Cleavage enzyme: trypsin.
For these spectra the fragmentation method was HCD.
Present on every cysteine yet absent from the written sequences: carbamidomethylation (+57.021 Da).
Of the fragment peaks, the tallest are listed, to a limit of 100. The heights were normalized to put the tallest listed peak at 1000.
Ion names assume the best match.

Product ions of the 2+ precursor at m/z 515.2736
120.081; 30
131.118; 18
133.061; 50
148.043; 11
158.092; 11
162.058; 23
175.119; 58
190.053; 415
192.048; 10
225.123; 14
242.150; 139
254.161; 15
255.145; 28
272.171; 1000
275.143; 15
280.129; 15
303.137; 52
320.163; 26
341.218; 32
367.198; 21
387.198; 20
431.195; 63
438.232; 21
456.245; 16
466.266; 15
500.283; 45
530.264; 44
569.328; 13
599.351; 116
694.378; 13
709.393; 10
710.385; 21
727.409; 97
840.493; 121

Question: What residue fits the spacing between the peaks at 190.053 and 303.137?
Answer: The spacing of 113.084 matches leucine or isoleucine (L/I), whose residue mass is 113.084.

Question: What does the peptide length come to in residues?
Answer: 8 residues long.

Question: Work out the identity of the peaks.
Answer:
175.12 → y1
272.17 → y2
387.20 → y3
500.28 → y4
599.35 → y5
727.41 → y6
840.49 → y7
190.05 → b1
303.14 → b2
431.20 → b3
530.26 → b4
158.09 → y1-NH3
254.16 → y2-H2O
255.15 → y2-NH3
709.39 → y6-H2O
710.39 → y6-NH3
367.20 → b3-CH4SO
466.27 → b4-CH4SO
694.38 → b6-CH4SO
162.06 → a1
275.14 → a2
242.15 → internal IQ
341.22 → internal IQV
456.25 → internal QVLD

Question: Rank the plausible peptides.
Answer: [Acetyl]-M[Oxidation]IQVLDPR - 99%

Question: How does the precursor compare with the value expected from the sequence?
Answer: The error is +0.2 ppm relative to the theoretical m/z of 515.2735.

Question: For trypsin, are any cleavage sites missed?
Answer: No missed sites.

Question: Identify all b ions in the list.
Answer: b1, b2, b3 and b4.